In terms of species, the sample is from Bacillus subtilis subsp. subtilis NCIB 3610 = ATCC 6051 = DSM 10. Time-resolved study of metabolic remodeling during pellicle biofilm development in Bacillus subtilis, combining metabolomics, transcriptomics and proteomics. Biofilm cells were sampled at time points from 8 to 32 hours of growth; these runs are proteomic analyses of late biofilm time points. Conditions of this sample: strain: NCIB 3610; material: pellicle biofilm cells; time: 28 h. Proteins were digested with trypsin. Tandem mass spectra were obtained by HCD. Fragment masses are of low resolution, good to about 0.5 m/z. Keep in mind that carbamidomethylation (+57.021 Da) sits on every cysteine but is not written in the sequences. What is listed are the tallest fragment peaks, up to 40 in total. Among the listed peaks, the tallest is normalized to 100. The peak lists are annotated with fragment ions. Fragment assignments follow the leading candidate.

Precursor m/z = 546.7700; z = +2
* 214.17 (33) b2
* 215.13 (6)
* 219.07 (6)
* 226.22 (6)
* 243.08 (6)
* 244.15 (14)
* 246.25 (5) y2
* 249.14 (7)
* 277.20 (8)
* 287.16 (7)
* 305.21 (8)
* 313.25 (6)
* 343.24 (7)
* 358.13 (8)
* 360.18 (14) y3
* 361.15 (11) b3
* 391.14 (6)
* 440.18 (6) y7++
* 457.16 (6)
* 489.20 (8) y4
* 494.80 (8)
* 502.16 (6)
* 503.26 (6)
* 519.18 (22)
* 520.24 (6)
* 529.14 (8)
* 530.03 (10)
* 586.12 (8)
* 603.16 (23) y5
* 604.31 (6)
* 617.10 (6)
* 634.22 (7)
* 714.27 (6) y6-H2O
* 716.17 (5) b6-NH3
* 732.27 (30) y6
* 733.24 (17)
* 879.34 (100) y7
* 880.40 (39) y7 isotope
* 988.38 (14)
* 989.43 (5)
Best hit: NVFENENVK (99%)
Molecular formula: C47H73N13O17
Matched intensity: 55%
Bonds covered: 6 of 8
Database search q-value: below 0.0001
Residues the ladder does not order: N1-V2, V8-K9